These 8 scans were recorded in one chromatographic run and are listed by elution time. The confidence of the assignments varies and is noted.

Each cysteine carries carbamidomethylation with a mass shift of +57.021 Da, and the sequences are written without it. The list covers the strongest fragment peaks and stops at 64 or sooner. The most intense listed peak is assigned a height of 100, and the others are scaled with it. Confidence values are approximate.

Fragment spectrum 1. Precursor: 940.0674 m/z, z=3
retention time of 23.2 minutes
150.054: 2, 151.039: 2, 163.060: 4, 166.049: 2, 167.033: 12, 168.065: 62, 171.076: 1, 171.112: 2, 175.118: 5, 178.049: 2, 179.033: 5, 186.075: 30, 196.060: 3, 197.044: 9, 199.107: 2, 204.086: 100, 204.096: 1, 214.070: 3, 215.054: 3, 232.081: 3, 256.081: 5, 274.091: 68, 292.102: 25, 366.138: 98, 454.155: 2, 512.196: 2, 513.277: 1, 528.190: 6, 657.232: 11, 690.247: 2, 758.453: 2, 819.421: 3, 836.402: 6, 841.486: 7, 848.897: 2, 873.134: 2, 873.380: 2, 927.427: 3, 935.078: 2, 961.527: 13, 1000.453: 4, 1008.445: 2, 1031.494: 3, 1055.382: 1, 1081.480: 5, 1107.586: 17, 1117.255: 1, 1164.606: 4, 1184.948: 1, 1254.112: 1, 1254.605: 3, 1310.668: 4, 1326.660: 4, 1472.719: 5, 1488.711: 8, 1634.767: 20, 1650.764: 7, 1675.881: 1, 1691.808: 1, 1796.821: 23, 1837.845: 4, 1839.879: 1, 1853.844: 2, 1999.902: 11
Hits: not identified

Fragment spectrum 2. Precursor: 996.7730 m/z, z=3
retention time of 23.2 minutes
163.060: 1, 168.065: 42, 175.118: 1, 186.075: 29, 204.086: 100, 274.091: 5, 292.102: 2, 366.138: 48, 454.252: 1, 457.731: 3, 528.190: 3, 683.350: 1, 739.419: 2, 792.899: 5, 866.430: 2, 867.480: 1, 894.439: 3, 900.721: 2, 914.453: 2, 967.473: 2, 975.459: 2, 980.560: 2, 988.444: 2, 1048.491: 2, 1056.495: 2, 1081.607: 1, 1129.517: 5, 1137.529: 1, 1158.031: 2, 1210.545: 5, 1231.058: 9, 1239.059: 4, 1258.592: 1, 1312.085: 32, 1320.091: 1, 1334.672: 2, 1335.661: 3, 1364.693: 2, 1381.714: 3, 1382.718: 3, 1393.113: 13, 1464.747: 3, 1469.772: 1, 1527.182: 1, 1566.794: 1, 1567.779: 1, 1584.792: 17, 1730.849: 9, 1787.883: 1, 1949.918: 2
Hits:
* DNATLQATLHAAR, glycosylated (about 1607 Da of glycan, composition uncertain): very likely
Fragment ions: 204.086 ox HexNAc; 366.138 ox HexHexNAc; 168.065 ox HexNAc-2H2O; 186.075 ox HexNAc-H2O; 1584.792 Y1; 1730.849 Y1+Fuc; 792.899 Y1^2+; 528.190 ox Hex2HexNAc; 1382.718 Y0 M+1; 1381.714 Y0; 894.439 Y2^2+; 967.473 Y2+Fuc^2+; 975.459 Y3^2+; 1056.495 Y4^2+; 1949.918 Y3; 980.560 y9; 739.419 y7; 1787.883 Y2; 867.480 y8; 175.118 y1; 454.252 y4; 1081.607 y10

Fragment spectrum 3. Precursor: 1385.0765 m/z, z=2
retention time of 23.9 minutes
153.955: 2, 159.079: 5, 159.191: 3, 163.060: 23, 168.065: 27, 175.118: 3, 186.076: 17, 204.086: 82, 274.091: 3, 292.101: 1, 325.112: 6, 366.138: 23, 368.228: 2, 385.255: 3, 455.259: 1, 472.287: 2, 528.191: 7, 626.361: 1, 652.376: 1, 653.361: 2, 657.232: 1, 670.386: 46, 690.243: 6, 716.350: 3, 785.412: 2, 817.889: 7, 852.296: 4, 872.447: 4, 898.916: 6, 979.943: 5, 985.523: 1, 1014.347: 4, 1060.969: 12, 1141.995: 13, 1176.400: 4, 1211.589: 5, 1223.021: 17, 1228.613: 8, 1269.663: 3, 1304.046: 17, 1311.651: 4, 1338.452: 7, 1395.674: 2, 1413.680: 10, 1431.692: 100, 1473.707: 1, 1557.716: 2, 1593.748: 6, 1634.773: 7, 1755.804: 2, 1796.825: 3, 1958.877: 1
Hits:
* ENISDPTSPLR carrying about 1541 Da of N-glycan of unsettled composition: very likely
Fragment ions: 1431.692 Y1; 204.086 ox HexNAc; 670.386 y6; 168.065 ox HexNAc-2H2O; 366.138 ox HexHexNAc; 186.076 ox HexNAc-H2O; 1060.969 Y5^2+; 1228.613 Y0; 817.889 Y2^2+; 528.191 ox Hex2HexNAc; 1634.773 Y2; 898.916 Y3^2+; 979.943 Y4^2+; 872.447 y8; 716.350 Y1^2+; 1796.825 Y3; 385.255 y3; 175.118 y1; 368.228 y3-NH3; 653.361 y6-NH3; 472.287 y4; 785.412 y7; 1958.877 Y4; 985.523 y9; 652.376 y6-H2O; 455.259 y4-NH3

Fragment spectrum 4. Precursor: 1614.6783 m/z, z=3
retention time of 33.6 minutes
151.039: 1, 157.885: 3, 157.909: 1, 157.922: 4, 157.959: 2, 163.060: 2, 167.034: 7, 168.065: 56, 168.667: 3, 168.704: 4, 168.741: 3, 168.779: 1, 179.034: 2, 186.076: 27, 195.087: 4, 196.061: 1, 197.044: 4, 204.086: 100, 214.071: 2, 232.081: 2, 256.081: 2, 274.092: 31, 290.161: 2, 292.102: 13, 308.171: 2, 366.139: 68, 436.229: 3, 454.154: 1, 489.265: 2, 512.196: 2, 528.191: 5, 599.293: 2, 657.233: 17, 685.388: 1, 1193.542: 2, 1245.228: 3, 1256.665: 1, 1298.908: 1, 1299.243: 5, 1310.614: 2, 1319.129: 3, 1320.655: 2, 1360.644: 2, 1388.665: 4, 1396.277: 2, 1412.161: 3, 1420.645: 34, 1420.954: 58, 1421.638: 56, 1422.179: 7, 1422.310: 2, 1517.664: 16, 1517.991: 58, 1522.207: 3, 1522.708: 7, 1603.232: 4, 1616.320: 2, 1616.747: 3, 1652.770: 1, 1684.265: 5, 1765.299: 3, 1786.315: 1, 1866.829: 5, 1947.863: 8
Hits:
* HGIQYFNNNTQHSSLFM(+15.99)LNEVK carrying about 2205 Da of N-glycan of unsettled composition: very likely
Fragment ions: 204.086 ox HexNAc; 366.139 ox HexHexNAc; 168.065 ox HexNAc-2H2O; 274.092 ox NeuAc-H2O; 186.076 ox HexNAc-H2O; 657.233 ox HexHexNAcNeuAc; 292.102 ox NeuAc; 1522.708 Y2^2+ M+1; 1684.265 Y4^2+; 528.191 ox Hex2HexNAc; 1603.232 Y3^2+; 195.087 b2; 1522.207 Y2^2+; 1319.129 Y0^2+; 436.229 b4; 308.171 b3; 599.293 b5; 489.265 y4; 290.161 b3-H2O; 1320.655 y11; 685.388 y6-CH4SO; 1256.665 y11-CH4SO

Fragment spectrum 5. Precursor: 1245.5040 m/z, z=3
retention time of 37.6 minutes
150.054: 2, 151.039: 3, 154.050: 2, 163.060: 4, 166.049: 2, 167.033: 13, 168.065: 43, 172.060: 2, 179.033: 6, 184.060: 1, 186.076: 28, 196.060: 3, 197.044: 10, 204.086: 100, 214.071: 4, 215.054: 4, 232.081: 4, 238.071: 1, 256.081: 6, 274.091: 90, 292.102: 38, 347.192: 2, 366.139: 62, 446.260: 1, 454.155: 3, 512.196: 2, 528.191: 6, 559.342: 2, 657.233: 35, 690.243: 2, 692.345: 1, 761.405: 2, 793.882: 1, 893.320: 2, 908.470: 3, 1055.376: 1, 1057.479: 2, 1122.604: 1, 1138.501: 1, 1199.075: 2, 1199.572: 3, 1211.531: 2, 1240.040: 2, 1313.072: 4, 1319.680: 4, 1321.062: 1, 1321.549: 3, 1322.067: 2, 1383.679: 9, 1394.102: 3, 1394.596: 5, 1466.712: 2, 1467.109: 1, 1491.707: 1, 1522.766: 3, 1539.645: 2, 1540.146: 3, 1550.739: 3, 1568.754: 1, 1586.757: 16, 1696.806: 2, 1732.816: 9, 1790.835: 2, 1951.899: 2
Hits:
* N(+2350.83)M(+15.99)TLFSDLVAEK: very likely
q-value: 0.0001
Fragment ions: 204.086 ox HexNAc; 274.091 ox NeuAc-H2O; 366.139 ox HexHexNAc; 168.065 ox HexNAc-2H2O; 292.102 ox NeuAc; 657.233 ox HexHexNAcNeuAc; 186.076 ox HexNAc-H2O; 1586.757 Y1; 1383.679 Y0; 1732.816 Y1+Fuc; 528.191 ox Hex2HexNAc; 908.470 y8; 347.192 y3; 761.405 y7; 559.342 y5; 1951.899 Y3; 512.196 ox HexHexNAcFuc; 1057.479 Y4^2+; 692.345 Y0^2+; 793.882 Y1^2+; 1138.501 Y5^2+; 1122.604 y10; 446.260 y4

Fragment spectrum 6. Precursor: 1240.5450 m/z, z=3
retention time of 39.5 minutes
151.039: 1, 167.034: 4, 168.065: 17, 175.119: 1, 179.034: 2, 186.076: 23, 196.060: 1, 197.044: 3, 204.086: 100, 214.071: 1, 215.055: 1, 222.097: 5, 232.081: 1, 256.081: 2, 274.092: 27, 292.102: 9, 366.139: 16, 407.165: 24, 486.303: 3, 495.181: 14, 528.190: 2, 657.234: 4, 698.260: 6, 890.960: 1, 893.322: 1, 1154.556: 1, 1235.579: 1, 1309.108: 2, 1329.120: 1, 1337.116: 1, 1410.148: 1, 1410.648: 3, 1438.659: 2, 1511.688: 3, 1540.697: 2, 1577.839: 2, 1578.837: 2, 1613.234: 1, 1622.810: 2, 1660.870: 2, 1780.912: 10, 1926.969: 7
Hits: unknown

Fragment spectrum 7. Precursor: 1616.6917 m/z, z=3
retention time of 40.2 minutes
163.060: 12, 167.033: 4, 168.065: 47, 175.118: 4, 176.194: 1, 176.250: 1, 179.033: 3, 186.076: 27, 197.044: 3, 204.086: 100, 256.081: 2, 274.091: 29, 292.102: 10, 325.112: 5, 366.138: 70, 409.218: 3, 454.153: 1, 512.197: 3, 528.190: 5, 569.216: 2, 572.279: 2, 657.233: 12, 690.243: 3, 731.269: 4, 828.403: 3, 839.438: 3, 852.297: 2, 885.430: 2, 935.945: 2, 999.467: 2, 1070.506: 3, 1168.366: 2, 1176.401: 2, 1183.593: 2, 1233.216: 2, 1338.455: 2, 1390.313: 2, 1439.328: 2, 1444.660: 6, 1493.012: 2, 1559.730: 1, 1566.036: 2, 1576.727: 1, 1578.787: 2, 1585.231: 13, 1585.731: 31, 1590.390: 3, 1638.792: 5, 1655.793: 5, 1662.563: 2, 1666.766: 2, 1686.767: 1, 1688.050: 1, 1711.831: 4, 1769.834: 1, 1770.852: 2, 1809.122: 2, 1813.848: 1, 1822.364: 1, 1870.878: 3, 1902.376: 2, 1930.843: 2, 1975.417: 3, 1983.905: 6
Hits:
* ENM(+15.99)TFGSTLVTNPNGGFLACGPLYAYR with an N-glycan of about 1882 Da, composition not settled: very likely
Fragment ions: 204.086 ox HexNAc; 366.138 ox HexHexNAc; 168.065 ox HexNAc-2H2O; 1585.731 Y1^2+ M+1; 274.091 ox NeuAc-H2O; 186.076 ox HexNAc-H2O; 1585.231 Y1^2+; 657.233 ox HexHexNAcNeuAc; 292.102 ox NeuAc; 528.190 ox Hex2HexNAc; 1655.793 y15; 175.118 y1; 1870.878 y17; 1070.506 y9; 512.197 ox HexHexNAcFuc; 828.403 y15^2+; 409.218 y3; 839.438 y7; 999.467 y8; 572.279 y4; 1770.852 y16 M+1; 885.430 y16^2+; 1183.593 y10; 935.945 y17^2+; 1686.767 Y2^2+; 1769.834 y16

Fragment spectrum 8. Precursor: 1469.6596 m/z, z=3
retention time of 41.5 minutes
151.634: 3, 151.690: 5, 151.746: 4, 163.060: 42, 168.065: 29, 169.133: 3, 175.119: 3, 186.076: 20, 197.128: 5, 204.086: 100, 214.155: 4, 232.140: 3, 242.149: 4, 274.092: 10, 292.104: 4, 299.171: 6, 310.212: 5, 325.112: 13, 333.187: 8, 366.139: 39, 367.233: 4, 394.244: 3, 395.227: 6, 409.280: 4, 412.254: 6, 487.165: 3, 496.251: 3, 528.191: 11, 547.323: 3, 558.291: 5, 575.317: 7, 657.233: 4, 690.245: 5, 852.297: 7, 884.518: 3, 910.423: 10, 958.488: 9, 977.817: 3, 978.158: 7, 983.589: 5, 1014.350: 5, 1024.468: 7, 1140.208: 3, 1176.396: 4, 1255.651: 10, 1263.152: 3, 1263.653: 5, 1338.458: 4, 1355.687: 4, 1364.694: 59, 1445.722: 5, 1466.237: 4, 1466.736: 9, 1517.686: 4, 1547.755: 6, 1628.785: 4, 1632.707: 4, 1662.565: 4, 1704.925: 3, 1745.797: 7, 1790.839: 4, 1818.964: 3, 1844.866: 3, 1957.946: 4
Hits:
* QIGLYPVLVIDSSGYVNPNYTGR with an N-glycan of about 1882 Da, composition not settled: very likely
Fragment ions: 204.086 ox HexNAc; 1364.694 Y1^2+; 366.139 ox HexHexNAc; 168.065 ox HexNAc-2H2O; 186.076 ox HexNAc-H2O; 528.191 ox Hex2HexNAc; 274.092 ox NeuAc-H2O; 1466.736 Y2^2+ M+1; 333.187 y3; 575.317 b5; 978.158 Y2^3+ M+1; 412.254 b4; 299.171 b3; 395.227 b4-NH3; 197.128 int(PV); 1263.653 Y0^2+ M+1; 310.212 int(PVL); 558.291 b5-NH3; 983.589 b9; 214.155 a2; 1466.237 Y2^2+; 409.280 int(PVLV); 657.233 ox HexHexNAcNeuAc; 242.149 b2; 292.104 ox NeuAc; 547.323 a5; 1818.964 b17; 232.140 y2; 169.133 int(PV-CO); 175.119 y1; 1263.152 Y0^2+; 496.251 y4; 884.518 b8; 394.244 b4-H2O; 977.817 Y2^3+; 1704.925 b16

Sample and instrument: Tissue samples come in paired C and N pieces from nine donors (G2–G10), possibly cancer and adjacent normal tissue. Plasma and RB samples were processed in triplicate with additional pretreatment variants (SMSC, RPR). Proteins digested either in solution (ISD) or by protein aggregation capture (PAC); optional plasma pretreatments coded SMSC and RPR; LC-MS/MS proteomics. The digest was prepared with trypsin. Tandem mass spectra were obtained by HCD.